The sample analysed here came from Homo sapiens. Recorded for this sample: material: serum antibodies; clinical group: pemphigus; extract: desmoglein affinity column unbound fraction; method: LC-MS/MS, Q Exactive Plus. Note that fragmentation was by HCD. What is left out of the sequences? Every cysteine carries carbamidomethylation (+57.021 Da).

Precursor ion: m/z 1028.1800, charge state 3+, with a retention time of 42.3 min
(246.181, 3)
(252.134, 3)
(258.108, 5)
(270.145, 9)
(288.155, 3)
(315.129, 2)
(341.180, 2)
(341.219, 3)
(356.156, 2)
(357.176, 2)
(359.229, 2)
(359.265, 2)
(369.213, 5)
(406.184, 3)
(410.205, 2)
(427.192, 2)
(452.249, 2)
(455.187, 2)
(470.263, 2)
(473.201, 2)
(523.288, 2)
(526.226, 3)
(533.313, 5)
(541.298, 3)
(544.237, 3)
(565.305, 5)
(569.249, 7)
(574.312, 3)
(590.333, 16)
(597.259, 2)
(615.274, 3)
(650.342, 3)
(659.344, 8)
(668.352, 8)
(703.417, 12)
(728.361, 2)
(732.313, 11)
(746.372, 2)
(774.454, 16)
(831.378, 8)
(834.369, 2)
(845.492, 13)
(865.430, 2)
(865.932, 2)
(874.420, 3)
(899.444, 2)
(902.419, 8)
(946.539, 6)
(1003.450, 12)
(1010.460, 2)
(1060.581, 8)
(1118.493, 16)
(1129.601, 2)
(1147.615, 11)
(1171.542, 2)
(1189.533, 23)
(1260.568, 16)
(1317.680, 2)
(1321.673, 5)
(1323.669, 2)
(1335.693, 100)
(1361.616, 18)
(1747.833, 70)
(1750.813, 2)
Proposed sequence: SVDTSKNQFSLKLSSVTAADTAVYYCAR (high, 85%)
Modifications: only the fixed ones; Chemical formula: C133H212N36O46S; Monoisotopic mass: 3081.5077 Da; Stretches of unproven order: S1-K12, L13-V16, D20-T21, C26-R28
Labelled peaks: 258.108 [int(AAD)], 270.145 [int(LSS-H2O)], 288.155 [int(LSS)], 406.184 [y(3)], 569.249 [y(4)], 659.344 [b(12)-H2O++], 668.352 [b(12)++], 732.313 [y(5)], 831.378 [y(6)], 874.420 [y(16)++], 902.419 [y(7)], 1118.493 [y(9)], 1189.533 [y(10)], 1260.568 [y(11)], 1317.680 [b(12)-H2O], 1335.693 [b(12)], 1361.616 [y(12)], 1747.833 [y(16)]